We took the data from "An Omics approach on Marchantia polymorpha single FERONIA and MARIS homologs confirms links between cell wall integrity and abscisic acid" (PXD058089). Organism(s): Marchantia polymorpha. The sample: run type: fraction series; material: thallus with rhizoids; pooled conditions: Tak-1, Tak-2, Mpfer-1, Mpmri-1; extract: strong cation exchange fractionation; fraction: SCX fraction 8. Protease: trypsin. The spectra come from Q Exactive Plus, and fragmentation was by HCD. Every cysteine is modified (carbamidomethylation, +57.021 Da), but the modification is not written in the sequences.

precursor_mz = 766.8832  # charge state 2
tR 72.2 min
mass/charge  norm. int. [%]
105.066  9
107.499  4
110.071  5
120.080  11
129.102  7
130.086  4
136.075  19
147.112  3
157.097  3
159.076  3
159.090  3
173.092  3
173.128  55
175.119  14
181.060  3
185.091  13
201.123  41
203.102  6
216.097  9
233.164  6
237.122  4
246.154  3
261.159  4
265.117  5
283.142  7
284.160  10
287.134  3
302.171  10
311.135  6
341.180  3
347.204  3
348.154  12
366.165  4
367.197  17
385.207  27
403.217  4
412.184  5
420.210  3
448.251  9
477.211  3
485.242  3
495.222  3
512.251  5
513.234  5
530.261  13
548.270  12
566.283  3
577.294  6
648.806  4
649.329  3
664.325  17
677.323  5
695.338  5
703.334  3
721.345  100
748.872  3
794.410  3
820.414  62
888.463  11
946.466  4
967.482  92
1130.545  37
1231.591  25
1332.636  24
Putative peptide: SITTYFVGSETTAR, probability 0.99
Molecular formula: C67H105N17O24
Calculated mass: 1531.7518 Da
Matched intensity: 82%
Source protein: GOST seven transmembrane domain-containing protein (AXG93_702s1270, A0A176WA64)
Species: Marchantia polymorpha
Peak labels:
- 120.080: imm F
- 129.102: int(VG-CO)
- 136.075: imm Y
- 157.097: int(VG)
- 173.092: int(TA)
- 173.128: a2
- 175.119: y1
- 185.091: int(TT-H2O)
- 201.123: b2
- 203.102: int(TT)
- 237.122: int(TY-CO)
- 246.154: y2
- 265.117: int(TY)
- 284.160: b3-H2O
- 302.171: b3
- 347.204: y3
- 348.154: int(TTY-H2O)
- 366.165: int(TTY)
- 385.207: b4-H2O
- 403.217: b4
- 412.184: int(TYF)
- 448.251: y4
- 513.234: int(TTYF)
- 548.270: b5-H2O
- 566.283: b5
- 577.294: y5
- 664.325: y6
- 695.338: b6-H2O
- 703.334: y7-H2O
- 721.345: y7
- 794.410: b7-H2O
- 820.414: y8
- 967.482: y9
- 1130.545: y10
- 1231.591: y11
- 1332.636: y12